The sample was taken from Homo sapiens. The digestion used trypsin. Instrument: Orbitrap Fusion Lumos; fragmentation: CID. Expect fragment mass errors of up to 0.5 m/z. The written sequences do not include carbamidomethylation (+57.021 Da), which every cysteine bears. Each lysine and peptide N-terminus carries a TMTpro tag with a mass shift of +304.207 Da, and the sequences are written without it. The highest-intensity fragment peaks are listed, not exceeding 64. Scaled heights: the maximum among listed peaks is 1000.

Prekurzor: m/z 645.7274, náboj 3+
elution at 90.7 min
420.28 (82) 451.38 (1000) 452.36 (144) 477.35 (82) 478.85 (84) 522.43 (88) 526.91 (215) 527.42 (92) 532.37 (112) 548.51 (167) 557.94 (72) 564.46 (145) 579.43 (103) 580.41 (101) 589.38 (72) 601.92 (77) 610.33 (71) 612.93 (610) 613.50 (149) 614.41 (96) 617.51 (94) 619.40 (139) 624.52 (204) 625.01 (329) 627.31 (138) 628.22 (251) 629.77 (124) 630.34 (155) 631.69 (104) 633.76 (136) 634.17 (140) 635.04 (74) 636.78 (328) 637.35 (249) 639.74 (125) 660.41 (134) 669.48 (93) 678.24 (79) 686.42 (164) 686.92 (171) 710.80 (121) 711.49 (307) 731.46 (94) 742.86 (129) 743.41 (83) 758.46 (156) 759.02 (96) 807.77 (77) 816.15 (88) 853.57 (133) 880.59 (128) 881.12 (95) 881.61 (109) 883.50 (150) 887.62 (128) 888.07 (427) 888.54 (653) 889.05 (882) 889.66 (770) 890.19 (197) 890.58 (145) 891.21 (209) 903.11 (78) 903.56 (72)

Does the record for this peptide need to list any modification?
Negative.

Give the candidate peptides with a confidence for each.
* DKTVGDFLK	99%

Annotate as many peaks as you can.
451.38 is y1; 564.46 is y2; 711.49 is y3; 883.50 is y5; 758.46 is y8++; 420.28 is b1; 526.91 is b4++; 612.93 is b6++; 686.42 is b7++; 452.36 is y1 M+1

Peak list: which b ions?
b1, b4, b6 and b7.

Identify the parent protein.
2'-5'-oligoadenylate synthase 3 (OAS3, Q9Y6K5), residues 1020 to 1028.

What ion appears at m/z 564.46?
That's y2 at m/z 564.46, in other words the last 2 residues (LK), charge 1+.

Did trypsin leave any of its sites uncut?
1 in total, after K2.